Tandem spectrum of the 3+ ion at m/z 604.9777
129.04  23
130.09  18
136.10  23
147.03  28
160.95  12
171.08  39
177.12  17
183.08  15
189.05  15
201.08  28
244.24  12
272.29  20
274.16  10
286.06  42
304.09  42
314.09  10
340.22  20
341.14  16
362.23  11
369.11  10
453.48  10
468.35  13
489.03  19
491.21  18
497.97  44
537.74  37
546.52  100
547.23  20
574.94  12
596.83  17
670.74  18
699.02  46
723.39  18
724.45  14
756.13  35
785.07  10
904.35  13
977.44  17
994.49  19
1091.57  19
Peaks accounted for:
y10++ 546.52
y13++ 699.02
y9++ 497.97
b3+ 304.09
b3-H2O+ 286.06
b2-H2O+ 171.08
y2+ 272.29
y9+ 994.49
y10+ 1091.57
y12++ 670.74
y6+ 723.39
y11++ 596.83
b2+ 189.05
y6++ 362.23
Leading candidate: STDIGFTPPSSPPTRPR, secure
Calculated monoisotopic mass: 1811.9166 Da
Precursor error: -2.9 ppm
Share of listed intensity explained: 49%
Bonds covered: 9 of 16
Source protein: Kinesin-like protein KIF21B (Kif21b, F1M5N7)
Position in protein: 1228-1244
Species: Rattus norvegicus
Measured neutral mass: 1811.911 Da

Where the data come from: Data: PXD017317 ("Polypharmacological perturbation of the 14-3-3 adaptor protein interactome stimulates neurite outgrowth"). Sample: Rattus norvegicus. Sample conditions: material: cortical neuron lysate; time: 7 days in vitro; extract: GST-14-3-3 epsilon pull-down. Protein cleavage by trypsin. Mass spectrometer used: Orbitrap Fusion. Fragment m/z values are accurate only to about 0.5.